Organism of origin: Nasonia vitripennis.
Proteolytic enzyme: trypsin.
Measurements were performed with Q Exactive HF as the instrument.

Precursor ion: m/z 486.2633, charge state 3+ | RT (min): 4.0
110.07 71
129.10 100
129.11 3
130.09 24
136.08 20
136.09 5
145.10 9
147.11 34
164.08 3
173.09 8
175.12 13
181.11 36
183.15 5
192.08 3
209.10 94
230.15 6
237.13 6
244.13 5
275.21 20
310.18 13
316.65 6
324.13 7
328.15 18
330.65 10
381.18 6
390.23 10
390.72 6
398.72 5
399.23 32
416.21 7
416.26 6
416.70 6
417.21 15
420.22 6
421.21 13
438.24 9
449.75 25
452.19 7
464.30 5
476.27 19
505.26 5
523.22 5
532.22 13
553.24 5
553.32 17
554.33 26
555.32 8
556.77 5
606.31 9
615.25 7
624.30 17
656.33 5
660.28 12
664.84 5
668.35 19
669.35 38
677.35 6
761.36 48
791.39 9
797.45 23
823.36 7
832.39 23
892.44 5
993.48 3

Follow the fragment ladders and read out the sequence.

Precursor m/z 486.2633, charge 3+, neutral mass 1455.768 Da.

y series, reading in from the C-terminus, initial value water plus a proton (19.018):
y1 147.11: +128.09 = K
y2 275.21: +128.10 = K
y3 390.23: +115.02 = D
y4 505.26: +115.03 = D
y5 606.31: +101.05 = T
y6 677.35: +71.04 = A
y7 791.39: +114.04 = N
y8 892.44: +101.05 = T
y9 993.48: +101.04 = T
Gap from the last y ion to MH+: 463.30 = an unresolved gap

So far the sequence reads (463.30 Da)TTNATDDKK, with masses in place of the unread parts.

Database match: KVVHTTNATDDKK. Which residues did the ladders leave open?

- KVVH: calculated 463.291, observed 463.30
The whole peptide comes to 1455.768 Da, against 1455.768 measured.

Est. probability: 99%
Ion assignments:
110.07,imm(H)
129.10,y1-H2O
130.09,y1-NH3
147.11,y1
244.13,y4-H2O^2+
275.21,y2
390.23,y3
390.72,b7^2+
464.30,b4
505.26,y4
556.77,y10-H2O^2+
606.31,y5
656.33,y12-NH3^2+
664.84,y12^2+
677.35,y6
791.39,y7
892.44,y8
993.48,y9
Probable co-eluting peptide: HAHADQYK (2+), giving b2 209.10, y2 310.18, y3 438.24, b5 532.22, y5 624.30, b6 660.28, y6 761.36, y7 832.39